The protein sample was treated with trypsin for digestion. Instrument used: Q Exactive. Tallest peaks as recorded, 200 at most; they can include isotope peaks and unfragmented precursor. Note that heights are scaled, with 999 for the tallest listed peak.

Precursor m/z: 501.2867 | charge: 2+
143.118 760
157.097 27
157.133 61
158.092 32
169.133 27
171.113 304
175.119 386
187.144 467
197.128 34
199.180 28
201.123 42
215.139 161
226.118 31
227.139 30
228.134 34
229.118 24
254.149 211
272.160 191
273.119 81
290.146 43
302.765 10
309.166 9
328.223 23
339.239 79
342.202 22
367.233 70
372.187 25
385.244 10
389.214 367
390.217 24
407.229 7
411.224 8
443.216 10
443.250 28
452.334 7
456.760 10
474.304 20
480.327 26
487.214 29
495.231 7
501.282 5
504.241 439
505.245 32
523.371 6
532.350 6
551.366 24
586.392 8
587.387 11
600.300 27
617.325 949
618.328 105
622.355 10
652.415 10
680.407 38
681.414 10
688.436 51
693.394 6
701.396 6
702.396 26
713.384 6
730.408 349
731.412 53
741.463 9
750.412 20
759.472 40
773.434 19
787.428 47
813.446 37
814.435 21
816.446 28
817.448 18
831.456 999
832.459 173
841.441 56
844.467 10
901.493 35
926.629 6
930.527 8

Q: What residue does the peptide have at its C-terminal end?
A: That is arginine (R).

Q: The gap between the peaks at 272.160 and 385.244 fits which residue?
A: The step is 113.084; leucine or isoleucine (L/I) has residue mass 113.084 and matches it.

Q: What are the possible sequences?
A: AVTLLDVDR - confident

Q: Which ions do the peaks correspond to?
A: a(2) at 143.12, y(1)-NH3 at 158.09, b(2) at 171.11, y(1) at 175.12, int(TL-CO) at 187.14, int(TL-H2O) at 197.13, int(VT) at 201.12, int(TL) at 215.14, int(LD) at 229.12, b(3)-H2O at 254.15, b(3) at 272.16, y(2)-NH3 at 273.12, y(2) at 290.15, y(5)^2 at 309.17, int(TLL) at 328.22, int(LLD) at 342.20, b(4)-H2O at 367.23, y(3)-NH3 at 372.19, b(4) at 385.24, y(3) at 389.21, y(3) M+1 at 390.22, y(7)-H2O^2 at 407.23, int(LDVD) at 443.22, int(TLLD) at 443.25, y(8)-H2O^2 at 456.76, y(4)-NH3 at 487.21, prec^2 at 501.28, y(4) at 504.24, y(4) M+1 at 505.25, y(5)-NH3 at 600.30, y(5) at 617.33, y(5) M+1 at 618.33, y(6)-NH3 at 713.38, y(6) at 730.41, y(6) M+1 at 731.41, y(7)-H2O at 813.45, y(7)-NH3 at 814.44, y(7) at 831.46, y(7) M+1 at 832.46, y(8) at 930.53

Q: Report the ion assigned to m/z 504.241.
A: m/z 504.241 = y(4); the last 4 residues (DVDR), charge 1+.

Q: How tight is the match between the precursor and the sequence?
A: The computed m/z is 501.2849; the error is therefore +3.5 ppm.